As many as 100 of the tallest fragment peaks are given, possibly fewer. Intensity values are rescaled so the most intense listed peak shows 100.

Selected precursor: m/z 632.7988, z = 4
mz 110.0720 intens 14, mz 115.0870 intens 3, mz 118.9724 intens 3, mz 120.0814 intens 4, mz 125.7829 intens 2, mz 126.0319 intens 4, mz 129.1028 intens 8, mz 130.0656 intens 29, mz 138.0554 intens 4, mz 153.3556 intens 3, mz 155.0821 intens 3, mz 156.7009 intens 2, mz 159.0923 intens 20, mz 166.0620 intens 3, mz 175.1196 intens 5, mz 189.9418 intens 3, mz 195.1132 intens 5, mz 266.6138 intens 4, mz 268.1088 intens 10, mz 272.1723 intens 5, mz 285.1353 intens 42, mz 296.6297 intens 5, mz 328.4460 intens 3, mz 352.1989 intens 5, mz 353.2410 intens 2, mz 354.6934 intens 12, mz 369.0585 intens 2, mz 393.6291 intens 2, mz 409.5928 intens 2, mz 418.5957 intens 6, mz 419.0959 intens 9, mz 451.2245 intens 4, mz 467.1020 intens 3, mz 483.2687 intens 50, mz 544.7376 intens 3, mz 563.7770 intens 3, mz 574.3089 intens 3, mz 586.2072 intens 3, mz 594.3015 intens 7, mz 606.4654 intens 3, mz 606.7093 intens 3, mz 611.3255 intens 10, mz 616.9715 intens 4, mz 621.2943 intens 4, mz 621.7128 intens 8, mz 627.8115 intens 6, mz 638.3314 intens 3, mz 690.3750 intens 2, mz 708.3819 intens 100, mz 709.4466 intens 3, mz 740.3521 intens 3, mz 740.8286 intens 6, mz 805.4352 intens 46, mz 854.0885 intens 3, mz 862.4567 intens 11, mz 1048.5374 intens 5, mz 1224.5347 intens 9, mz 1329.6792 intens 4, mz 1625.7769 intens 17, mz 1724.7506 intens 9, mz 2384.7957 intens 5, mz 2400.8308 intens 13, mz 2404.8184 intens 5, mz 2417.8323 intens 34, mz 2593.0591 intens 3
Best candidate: FHKGPQHS[+79.9663]PQQQWGPPQGGPPR [very high, 99%]
Calculated monoisotopic mass: 2527.1659 Da
Backbone bonds with an ion: 10 of 21
Source protein: RRM domain-containing protein (A0A913XVR8)
Position in protein: 391-412
Explained peaks:
ion	m/z
Imm-H	110.0720
Imm-F	120.0814
internal-GP	155.0821
Imm-W	159.0923
y1	175.1196
internal-PP	195.1132
y2	272.1723
b2	285.1353
y3-NH3	352.1989
y7++	354.6934
b8-H3PO4++	451.2245
y5	483.2687
b10-H3PO4++	563.7770
y6-NH3	594.3015
y6	611.3255
b11-H3PO4++	627.8115
y7	708.3819
b12++	740.8286
y8	805.4352
y9	862.4567
y10	1048.5374
b10	1224.5347
b14-H3PO4	1625.7769

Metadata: The sample is from Exaiptasia diaphana. The sample: material: whole anemones; extract: TiO2 phosphopeptide enrichment after high pH fractionation. The protease used was trypsin. Peaks come from MaxQuant's processed lists, in which most multiply charged fragments are given as 1+.